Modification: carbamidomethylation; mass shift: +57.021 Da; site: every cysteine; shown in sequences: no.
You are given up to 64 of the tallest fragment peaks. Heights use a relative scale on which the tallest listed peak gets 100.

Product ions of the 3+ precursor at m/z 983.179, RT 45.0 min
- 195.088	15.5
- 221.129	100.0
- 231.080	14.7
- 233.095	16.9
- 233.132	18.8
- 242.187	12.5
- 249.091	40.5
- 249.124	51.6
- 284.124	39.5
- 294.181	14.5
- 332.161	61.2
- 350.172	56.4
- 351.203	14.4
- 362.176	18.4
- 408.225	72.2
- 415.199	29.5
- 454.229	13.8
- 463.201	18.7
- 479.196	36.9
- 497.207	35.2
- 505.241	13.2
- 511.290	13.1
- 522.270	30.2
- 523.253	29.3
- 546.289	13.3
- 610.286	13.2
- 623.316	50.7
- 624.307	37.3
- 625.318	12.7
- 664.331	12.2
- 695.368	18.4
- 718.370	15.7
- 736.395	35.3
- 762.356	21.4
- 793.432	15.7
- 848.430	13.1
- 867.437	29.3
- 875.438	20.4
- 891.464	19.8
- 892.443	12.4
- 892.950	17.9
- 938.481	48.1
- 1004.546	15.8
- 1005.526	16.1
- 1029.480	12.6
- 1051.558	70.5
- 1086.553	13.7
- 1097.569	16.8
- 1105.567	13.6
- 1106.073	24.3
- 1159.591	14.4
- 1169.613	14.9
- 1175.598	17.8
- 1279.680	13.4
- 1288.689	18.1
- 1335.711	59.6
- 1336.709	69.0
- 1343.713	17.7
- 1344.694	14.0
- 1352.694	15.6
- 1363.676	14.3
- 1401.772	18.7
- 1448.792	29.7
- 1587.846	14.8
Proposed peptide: TFTM[Oxidation]IKPDAVANGHIGNILAMITNGGFK
Conf.: 0.99
Modifications: oxidation on M4; Monoisotopic mass: 2946.5096 Da; Intensity explained: 71%; Backbone bonds with an ion: 18 of 27; Precursor neutral mass: 2946.515 Da; Stretches of unproven order: T1-F2, P7-G13, G16-N17, F27-K28
Annotated peaks:
internal-GH: 195.088
a2: 221.129
internal-TM[Oxidation]-H2O: 231.080
internal-IK: 242.187
internal-TM[Oxidation]: 249.091
b2: 249.124
internal-PDA: 284.124
y2: 294.181
b3-H2O: 332.161
b3: 350.172
y3: 351.203
internal-TM[Oxidation]I: 362.176
y4: 408.225
internal-PDAVA: 454.229
b4-H2O: 479.196
b4: 497.207
y5-NH3: 505.241
y5: 522.270
b5-CH4SO: 546.289
b5: 610.286
y6: 623.316
y7: 736.395
y15²⁺: 793.432
y8: 867.437
b17²⁺: 892.443
b17²⁺+i: 892.950
y9: 938.481
b19²⁺: 1005.526
y10: 1051.558
b21-H2O²⁺: 1097.569
y22²⁺: 1105.567
y22²⁺+i: 1106.073
y23²⁺: 1169.613
y13: 1335.711
y13+i: 1336.709
y14: 1448.792

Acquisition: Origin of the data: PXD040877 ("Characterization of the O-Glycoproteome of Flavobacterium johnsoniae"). Sample: Flavobacterium johnsoniae UW101. Recorded for this sample: strain: UW101; extract: SDS-PAGE gel bands, trypsin digest. Digestion of the proteins employed trypsin. The data come from Orbitrap Fusion Lumos.